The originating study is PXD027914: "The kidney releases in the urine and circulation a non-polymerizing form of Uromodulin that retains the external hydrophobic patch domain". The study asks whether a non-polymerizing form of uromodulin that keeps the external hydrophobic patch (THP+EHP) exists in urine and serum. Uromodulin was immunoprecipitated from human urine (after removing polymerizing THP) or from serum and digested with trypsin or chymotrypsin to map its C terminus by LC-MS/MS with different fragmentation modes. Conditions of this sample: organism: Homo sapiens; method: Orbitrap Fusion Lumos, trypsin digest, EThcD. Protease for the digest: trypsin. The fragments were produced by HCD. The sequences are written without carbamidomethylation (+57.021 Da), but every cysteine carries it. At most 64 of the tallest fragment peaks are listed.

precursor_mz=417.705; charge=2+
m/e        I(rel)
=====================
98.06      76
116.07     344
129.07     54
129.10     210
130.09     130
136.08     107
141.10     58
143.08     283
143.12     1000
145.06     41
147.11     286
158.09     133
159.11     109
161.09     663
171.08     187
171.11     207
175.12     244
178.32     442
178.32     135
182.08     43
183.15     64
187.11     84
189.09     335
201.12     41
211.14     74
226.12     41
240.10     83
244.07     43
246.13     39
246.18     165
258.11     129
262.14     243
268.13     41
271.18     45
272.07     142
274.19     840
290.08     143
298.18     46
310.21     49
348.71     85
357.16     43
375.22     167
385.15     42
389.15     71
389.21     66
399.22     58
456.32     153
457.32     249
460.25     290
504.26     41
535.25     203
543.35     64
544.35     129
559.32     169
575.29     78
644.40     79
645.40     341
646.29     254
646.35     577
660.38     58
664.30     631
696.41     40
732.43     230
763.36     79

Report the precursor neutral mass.
Taking the proton mass 1.00728 off the m/z and then multiplying by 2 gives 833.395 Da.

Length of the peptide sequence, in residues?
Residue count: 7.

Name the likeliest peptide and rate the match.
AVECLDK
Match confidence: very high, 99%

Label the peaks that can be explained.
129.10 y1-H2O
130.09 y1-NH3
143.12 a2
147.11 y1
171.11 b2
262.14 y2
268.13 y4 2+
375.22 y3
389.15 VEC internal
535.25 y4
646.29 y5-H2O
664.30 y5
763.36 y6

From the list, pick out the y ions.
y1, y2, y3, y4, y5 and y6.

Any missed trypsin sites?
None were missed.

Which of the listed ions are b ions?
b2.

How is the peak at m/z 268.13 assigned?
The ion observed at m/z 268.13 is y4 2+. It represents the last 4 residues (CLDK), charge 2+.